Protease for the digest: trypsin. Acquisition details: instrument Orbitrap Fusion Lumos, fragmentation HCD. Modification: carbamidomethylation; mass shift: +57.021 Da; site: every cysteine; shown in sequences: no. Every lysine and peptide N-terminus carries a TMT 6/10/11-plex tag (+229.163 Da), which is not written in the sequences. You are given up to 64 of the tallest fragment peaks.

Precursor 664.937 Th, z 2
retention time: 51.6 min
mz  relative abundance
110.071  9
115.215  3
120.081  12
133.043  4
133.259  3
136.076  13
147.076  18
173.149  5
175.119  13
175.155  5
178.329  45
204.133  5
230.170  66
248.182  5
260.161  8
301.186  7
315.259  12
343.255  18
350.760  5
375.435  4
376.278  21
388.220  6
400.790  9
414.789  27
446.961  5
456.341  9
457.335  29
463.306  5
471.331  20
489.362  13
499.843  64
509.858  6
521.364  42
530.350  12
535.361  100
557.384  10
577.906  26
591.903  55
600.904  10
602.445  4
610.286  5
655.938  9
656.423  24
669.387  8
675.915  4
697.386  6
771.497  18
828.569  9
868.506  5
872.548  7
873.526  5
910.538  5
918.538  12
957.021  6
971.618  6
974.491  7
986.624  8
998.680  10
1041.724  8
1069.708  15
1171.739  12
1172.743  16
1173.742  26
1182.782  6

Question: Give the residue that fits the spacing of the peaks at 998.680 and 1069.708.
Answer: Delta = 71.028; match: alanine (A) (residue mass 71.037).

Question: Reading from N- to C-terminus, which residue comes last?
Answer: Glutamine [Q].

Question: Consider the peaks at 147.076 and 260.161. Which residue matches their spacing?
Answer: The gap is 113.085, which matches leucine or isoleucine (L/I), residue mass 113.084.

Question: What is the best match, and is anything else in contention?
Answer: LKQIGALQ
Assignment confidence: probable

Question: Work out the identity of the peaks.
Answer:
ion	m/z
y1	147.08
y2	260.16
y4	388.22
y7	986.62
b1	343.26
b3	828.57
b4(2+)	471.33
b5	998.68
b5(2+)	499.84
b6	1069.71
b6(2+)	535.36
b7(2+)	591.90
a1	315.26
a6	1041.72
parent-H2O(2+)	655.94
parent-NH3(2+)	656.42
tag ion	230.17

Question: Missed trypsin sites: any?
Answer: Cleavage was missed after K2, for a total of 1.

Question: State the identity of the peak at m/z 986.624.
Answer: m/z 986.624 is assigned as y7, that is, the last 7 residues (KQIGALQ), charge 1+.